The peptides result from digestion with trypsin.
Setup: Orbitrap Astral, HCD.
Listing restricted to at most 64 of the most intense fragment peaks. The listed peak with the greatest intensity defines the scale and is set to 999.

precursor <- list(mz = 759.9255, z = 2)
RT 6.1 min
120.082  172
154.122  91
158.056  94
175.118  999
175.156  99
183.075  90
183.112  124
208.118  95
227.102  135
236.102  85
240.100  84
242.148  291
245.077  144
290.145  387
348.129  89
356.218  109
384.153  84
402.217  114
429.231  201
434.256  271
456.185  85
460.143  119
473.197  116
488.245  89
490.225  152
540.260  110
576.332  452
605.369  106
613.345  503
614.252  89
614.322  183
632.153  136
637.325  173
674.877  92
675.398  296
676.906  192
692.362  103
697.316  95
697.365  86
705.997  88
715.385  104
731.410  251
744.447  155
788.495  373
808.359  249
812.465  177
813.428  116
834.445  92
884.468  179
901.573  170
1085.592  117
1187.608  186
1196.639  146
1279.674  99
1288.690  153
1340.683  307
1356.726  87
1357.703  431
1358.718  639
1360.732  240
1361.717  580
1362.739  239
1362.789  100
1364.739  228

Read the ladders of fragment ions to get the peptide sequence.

For precursor m/z 759.9255 and charge 2+: neutral mass 1517.836 Da.

Starting from water plus a proton (19.018), the y series reads from the C-terminus:
y1 175.118: +156.100 = R
y2 290.145: +115.027 = D
y4 490.225: +200.080 = a gap, perhaps A + E
y? 1085.592: +595.367 = a gap, perhaps K(+304.21) + Y
Taking the last y ion from MH+ leaves 433.25 = E with the terminal +304.21

The b ions, taken from the N-terminus, build up from a proton (1.007):
b1 434.256: +433.249 = E with the terminal +304.21
b3 576.332: +142.076 = tentatively A + A
b4 675.398: +99.066 = V
b6 901.573: +226.175 = tentatively L/I + L/I

b 901.573 plus y 490.225 differs from the neutral mass plus two protons by 128.05 = Q

Combined: (tmtpro)-E[142.076 Da]V[226.175 Da]Q[200.080 Da]DR. These steps give only the mass of each gap.

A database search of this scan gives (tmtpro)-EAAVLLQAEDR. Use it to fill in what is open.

AA accounts for the 142.076 gap (calc. 142.074).
LL accounts for the 226.175 gap (calc. 226.168).
AE accounts for the 200.080 gap (calc. 200.080).
Peptide mass: 1517.837 Da (calculated).

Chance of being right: 99%
Fragment ions: 175.118: y1, 242.148: internal AAV, 290.145: y2, 434.256: b1, 473.197: y4-NH3, 490.225: y4, 576.332: b3, 675.398: b4, 901.573: b6, 1085.592: y10